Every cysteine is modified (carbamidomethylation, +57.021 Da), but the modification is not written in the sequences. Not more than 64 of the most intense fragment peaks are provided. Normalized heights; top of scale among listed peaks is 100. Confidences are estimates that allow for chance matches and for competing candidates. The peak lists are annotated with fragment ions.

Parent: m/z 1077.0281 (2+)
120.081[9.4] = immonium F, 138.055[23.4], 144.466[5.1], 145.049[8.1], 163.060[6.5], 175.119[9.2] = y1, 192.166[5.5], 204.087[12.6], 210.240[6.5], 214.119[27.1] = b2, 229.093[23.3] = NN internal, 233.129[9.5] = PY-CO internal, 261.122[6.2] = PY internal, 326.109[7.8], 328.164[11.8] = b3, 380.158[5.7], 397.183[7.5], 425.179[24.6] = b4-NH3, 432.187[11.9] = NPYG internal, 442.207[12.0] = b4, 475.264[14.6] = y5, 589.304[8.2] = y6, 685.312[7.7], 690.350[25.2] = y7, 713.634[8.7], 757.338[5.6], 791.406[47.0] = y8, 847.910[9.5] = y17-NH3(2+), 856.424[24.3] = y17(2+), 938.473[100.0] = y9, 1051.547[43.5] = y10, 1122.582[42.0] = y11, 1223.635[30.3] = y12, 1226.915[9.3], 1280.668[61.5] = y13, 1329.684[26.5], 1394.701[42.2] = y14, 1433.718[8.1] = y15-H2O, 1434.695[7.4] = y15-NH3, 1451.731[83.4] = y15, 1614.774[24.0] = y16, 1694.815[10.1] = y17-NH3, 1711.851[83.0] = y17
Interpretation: VNNNPYGNGTAIFTTNGATAR - high, 99%
Mods: none | Molecular formula: C91H141N29O32 | Calculated monoisotopic mass: 2152.0297 Da | Mass error: +5.5 ppm | Intensity explained: 85% | Bond coverage: 16 of 20 | Protein: Methylmalonate-semialdehyde/malonate-semialdehyde dehydrogenase [acylating], mitochondrial (ALDH6A1, Q02252) | Taxon: Homo sapiens | Residues whose order the peaks leave open: V1-N2, G17-A20

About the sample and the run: Sample species: Homo sapiens. Experimental condition: material: liver tissue; method: LC-MS/MS, Q Exactive HF. Fragmentation by HCD.